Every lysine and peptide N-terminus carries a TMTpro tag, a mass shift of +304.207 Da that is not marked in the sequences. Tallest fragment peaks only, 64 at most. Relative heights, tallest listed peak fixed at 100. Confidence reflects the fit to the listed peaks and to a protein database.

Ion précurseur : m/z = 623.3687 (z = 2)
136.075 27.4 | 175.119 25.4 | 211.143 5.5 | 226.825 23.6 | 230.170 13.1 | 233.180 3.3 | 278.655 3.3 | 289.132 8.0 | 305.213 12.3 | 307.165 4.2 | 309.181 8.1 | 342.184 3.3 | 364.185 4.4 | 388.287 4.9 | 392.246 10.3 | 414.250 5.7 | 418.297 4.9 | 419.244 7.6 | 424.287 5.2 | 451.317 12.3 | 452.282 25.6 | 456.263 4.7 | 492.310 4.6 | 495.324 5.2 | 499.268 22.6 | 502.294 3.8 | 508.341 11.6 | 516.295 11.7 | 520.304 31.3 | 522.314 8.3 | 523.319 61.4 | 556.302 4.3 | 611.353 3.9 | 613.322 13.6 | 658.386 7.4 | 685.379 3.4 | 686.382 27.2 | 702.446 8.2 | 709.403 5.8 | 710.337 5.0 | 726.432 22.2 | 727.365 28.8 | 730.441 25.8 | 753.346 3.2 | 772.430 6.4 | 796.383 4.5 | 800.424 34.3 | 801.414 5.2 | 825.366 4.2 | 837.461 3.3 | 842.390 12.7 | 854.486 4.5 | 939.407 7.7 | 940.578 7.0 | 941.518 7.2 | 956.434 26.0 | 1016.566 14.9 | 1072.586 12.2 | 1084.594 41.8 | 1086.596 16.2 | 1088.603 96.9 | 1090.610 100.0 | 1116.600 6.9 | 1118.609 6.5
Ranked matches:
#1 SQPLPLMR | 99%
PTMs: only the fixed ones
Calculated monoisotopic mass: 1244.7236 Da
Precursor error: -0.6 ppm
Bonds covered: 6 of 7
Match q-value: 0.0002
Precursor neutral mass: 1244.723 Da
Order not fixed by the main ion series: P3-L4
Labelled peaks: y1 +R at 175.119; y3 +LM at 419.244; y4 +P at 516.295; y6 +PL at 726.432; y7 +Q at 854.486; b1 +S at 392.246; b2 +Q at 520.304; b4 +PL at 730.441; b6 +PL at 940.578; y2-NH3 at 289.132; y4-NH3 at 499.268; y6-NH3 at 709.403; y7-NH3 at 837.461; b2-H2O at 502.294; a2 at 492.310; a4 at 702.446; internal PLM at 342.184; whole tag at 305.213

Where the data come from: Proteins were cut into peptides with trypsin. Acquired on Orbitrap Fusion Lumos.